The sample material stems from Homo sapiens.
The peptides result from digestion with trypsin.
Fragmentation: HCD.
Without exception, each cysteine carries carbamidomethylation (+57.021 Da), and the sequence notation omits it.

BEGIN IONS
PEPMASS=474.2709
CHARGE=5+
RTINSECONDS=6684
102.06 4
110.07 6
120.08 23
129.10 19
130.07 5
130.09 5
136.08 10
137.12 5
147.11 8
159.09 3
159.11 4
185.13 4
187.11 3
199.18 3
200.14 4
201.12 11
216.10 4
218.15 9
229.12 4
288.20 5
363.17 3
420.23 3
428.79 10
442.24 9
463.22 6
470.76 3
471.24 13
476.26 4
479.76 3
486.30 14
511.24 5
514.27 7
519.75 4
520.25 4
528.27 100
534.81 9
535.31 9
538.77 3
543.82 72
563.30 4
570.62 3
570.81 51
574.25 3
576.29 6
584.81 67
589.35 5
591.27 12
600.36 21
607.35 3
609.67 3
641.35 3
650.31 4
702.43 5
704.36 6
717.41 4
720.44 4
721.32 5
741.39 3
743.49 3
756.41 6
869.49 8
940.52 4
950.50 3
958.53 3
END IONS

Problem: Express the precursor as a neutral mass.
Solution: 2366.318 Da = 5 × (m/z − 1.00728).

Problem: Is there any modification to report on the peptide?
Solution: None to report.

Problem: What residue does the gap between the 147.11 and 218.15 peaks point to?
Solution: The difference is 71.04, which corresponds to alanine (A), residue mass 71.04.

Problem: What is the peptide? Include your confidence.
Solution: ARVDVERDNLLDDLQRLKAK, 99%

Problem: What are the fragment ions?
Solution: 102.06 -> imm E | 129.10 -> y1-H2O | 130.09 -> y1-NH3 | 147.11 -> y1 | 200.14 -> y2-H2O | 201.12 -> y2-NH3 | 218.15 -> y2 | 229.12 -> internal VE | 428.79 -> y7 2+ | 442.24 -> b4 | 471.24 -> b8 2+ | 486.30 -> y8 2+ | 519.75 -> b9-NH3 2+ | 520.25 -> b9-NH3 2+ isotope | 528.27 -> b9 2+ | 534.81 -> y9-H2O 2+ | 535.31 -> y9-H2O 2+ isotope | 543.82 -> y9 2+ | 576.29 -> b10-NH3 2+ | 584.81 -> b10 2+ | 600.36 -> y10 2+ | 609.67 -> y15 3+ | 641.35 -> b11 2+ | 743.49 -> y6

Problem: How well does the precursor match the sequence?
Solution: The expected m/z is 474.2679, making the error +6.4 ppm.

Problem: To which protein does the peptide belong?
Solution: Desmin (DES, P17661), residues 174 to 193.

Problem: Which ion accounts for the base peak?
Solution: The peak at m/z 528.27 is b9 2+: the first 9 residues (ARVDVERDN), charge 2+.

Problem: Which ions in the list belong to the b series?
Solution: b4, b8, b9, b10 and b11.